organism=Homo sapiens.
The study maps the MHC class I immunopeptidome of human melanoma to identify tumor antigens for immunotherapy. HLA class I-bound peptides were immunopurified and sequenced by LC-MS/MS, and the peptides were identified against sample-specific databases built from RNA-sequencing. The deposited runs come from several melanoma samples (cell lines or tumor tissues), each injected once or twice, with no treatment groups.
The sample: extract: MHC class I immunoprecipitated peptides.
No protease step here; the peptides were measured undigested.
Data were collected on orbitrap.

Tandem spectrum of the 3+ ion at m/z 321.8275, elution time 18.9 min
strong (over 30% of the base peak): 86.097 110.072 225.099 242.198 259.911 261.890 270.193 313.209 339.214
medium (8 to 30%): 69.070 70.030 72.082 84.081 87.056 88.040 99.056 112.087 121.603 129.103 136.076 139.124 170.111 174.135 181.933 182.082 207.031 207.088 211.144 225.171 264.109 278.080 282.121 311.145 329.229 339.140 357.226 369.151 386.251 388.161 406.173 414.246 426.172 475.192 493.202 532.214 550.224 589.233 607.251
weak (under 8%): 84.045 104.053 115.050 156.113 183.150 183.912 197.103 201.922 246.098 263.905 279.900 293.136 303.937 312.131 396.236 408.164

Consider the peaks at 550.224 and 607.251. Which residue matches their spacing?
The two peaks differ by 57.027; this matches glycine (G), residue mass 57.021.

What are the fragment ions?
mz,ion
182.082,y1 +Y
406.173,y3 +HS
493.202,y4 +S
550.224,y5 +G
607.251,y6 +G
270.193,b2 +RL
357.226,b3 +S
414.246,b4 +G
388.161,y3-H2O
475.192,y4-H2O
532.214,y5-H2O
589.233,y6-H2O
339.214,b3-H2O
170.111,b3-H2O^2
396.236,b4-H2O
242.198,a2
329.229,a3
386.251,a4
87.056,internal GG-CO
115.050,internal GG
197.103,internal SH-CO
207.088,internal SH-H2O
225.099,internal SH
264.109,internal GSH-H2O
282.121,internal GSH
312.131,internal SHS
339.140,internal GGSH
369.151,internal GSHS
86.097,L/I immonium
110.072,H immonium
112.087,R-NH3 immonium
136.076,Y immonium

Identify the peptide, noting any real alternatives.
1. RLSGGSHSY 99%

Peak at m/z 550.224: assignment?
m/z 550.224 is due to y5, that is, the last 5 residues (GSHSY), charge 1+.

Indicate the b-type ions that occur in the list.
b2, b3 and b4.

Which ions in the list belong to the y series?
y1, y3, y4, y5 and y6.

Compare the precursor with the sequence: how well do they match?
With a calculated m/z of 321.8263, the error comes to +3.8 ppm.